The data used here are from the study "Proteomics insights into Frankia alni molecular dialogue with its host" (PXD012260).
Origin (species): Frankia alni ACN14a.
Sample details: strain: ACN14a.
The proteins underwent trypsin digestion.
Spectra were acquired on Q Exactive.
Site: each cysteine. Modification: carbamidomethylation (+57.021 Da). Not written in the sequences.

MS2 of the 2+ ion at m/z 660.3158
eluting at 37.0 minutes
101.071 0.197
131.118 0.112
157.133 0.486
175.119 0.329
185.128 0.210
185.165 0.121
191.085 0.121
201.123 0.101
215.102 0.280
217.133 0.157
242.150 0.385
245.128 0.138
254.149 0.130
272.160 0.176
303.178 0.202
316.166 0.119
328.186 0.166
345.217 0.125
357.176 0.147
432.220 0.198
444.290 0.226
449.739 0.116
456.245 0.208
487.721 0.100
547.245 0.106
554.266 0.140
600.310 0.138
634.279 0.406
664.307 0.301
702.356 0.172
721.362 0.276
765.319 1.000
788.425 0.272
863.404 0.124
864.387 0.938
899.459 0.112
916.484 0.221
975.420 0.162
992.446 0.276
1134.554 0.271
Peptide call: VDLQVMSDEQR (high)
PTMs: none; Theoretical neutral mass: 1318.6187 Da; Precursor error: -1.3 ppm; Cleavages seen: 9 of 10; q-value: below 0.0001; Protein: Iron-sulfur cluster carrier protein (FRAAL6085, Q0RCW5); Protein positions: 80-90; Measured neutral mass: 1318.617 Da
Fragment annotation: 101.071 immonium Q, 175.119 y1, 215.102 b2, 242.150 int(LQ), 303.178 y2, 328.186 b3, 357.176 int(DLQ), 432.220 y3, 456.245 b4, 487.721 y8-H2O(2+), 547.245 y4, 634.279 y5, 765.319 y6, 864.387 y7, 975.420 y8-NH3, 992.446 y8
Probable second peptide in the scan: AISMQQTDGLVR [z=2] - 185.128 b2, 272.160 b3, 444.290 y4, 788.425 y7, 916.484 y8, 1134.554 y10